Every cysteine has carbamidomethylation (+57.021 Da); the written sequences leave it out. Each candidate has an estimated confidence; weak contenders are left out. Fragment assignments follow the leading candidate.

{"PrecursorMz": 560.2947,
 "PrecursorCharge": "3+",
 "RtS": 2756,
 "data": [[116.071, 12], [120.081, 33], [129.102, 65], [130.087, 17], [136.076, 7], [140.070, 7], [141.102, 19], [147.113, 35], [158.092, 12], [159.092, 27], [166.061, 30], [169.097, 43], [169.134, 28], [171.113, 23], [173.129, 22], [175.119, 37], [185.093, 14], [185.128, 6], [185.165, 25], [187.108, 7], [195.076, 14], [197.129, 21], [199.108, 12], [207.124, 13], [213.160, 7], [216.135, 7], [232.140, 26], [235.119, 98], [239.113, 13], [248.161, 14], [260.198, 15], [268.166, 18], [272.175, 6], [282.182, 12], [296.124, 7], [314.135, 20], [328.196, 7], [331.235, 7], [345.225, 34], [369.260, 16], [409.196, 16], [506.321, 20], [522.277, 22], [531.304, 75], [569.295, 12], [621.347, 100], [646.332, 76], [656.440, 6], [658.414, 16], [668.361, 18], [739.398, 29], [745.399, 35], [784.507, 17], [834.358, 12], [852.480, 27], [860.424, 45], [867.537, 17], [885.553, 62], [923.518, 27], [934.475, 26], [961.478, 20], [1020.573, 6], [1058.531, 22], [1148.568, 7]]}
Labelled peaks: y1 +R 175.119, y2 +G 232.140, y3 +L 345.225, y4 +W 531.304, y5 +D 646.332, y6 +V 745.399, y7 +D 860.424, y8 +T 961.478, y9 +P 1058.531, b2 +VL 213.160, b3 +R 369.260, b4 +H 506.321, b5 +D 621.347, b8 +PTD 934.475, b10 +VD 1148.568, y1-NH3 158.092, y3-NH3 328.196, a2 185.165, DPT-H2O internal 296.124, DPT internal 314.135, RHD internal 409.196, LRHD internal 522.277, immonium W 159.092
Putative peptide: VLRHDPTDVDWLGR
Estimated confidence: 0.99
PTMs: none | Error: +2.1 ppm | Bond coverage: 12 of 13 | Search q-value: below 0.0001 | Measured neutral mass: 1677.862 Da | Order not fixed by the main ion series: V1-L2

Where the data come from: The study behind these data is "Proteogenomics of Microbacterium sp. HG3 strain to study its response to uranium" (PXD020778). The material is from Microbacterium sp. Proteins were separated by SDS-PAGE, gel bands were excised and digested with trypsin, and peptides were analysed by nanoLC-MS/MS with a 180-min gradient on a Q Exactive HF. The sample: strain: HG3. Proteins were subjected to digestion with trypsin. Instrument = Q Exactive HF.